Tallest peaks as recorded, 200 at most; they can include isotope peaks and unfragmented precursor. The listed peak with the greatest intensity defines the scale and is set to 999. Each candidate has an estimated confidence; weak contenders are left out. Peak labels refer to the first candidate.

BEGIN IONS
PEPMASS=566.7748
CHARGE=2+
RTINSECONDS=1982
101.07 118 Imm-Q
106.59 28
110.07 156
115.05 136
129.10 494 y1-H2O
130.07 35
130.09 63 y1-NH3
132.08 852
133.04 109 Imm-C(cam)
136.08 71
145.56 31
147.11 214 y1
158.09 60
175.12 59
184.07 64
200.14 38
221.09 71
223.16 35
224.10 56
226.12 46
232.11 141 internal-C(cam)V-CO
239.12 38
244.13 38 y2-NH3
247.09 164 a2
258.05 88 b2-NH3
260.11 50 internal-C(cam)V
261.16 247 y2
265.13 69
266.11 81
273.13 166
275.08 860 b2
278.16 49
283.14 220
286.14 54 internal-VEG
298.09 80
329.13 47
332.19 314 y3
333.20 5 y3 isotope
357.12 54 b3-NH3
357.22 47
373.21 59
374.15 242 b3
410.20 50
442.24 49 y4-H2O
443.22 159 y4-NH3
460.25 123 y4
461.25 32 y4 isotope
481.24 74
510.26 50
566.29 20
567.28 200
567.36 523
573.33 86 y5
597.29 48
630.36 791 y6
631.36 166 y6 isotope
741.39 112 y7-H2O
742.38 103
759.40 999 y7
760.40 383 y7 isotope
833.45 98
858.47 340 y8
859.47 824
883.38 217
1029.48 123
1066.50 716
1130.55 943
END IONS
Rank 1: NC(cam)VEGLQANK (confident, 99%)
Molecular formula: C45H77N15O17S
Error: +0.7 ppm
Intensity explained: 50%
Backbone bonds with an ion: 8 of 9
Taxon: Drosophila melanogaster
Neutral mass: 1131.535 Da

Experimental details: Organism: Drosophila melanogaster. Digestion: trypsin. The instrument in this experiment was Q Exactive.